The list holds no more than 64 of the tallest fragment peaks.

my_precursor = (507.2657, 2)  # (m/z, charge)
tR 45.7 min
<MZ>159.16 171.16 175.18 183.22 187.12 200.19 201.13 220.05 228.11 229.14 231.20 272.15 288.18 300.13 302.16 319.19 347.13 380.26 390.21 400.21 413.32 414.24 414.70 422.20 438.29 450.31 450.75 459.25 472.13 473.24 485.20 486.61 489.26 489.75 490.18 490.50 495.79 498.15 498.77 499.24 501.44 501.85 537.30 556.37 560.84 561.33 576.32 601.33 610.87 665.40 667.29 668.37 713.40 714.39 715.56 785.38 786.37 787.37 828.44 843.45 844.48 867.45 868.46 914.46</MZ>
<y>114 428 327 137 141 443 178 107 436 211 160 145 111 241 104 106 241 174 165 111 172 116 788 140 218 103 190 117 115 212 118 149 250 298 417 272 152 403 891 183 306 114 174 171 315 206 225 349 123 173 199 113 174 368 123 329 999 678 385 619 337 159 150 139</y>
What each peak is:
y3 438.29
y4 601.33
y5 714.39
y6 843.45
y6(2+) 422.20
y7 914.46
b2 171.16
b3 300.13
b4 413.32
b5 576.32
b7 867.45
a3 272.15
precursor-H2O(2+) 498.15
y5+i 715.56
y6+i 844.48
Best match: VAELYYQK [99%]
Mods: none | Bonds covered: 6 of 7 | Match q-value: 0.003 | Protein match: Importin N-terminal domain-containing protein (AB1Y20_006928, A0AB34IZT8) | Residues: 244-251 | Neutral mass: 1012.517 Da | Order taken from the database: Y6-Q7

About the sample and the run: The biological material was derived from Prymnesium parvum. Experimental condition: strain: 12B1; material: lyophilized cell pellet; extract: tryptic peptides (urea/SDS lysate). Digestion protease: trypsin. Mass spectrometer Orbitrap Fusion, fragmentation CID. MS2 resolution: low (0.5 m/z tolerance).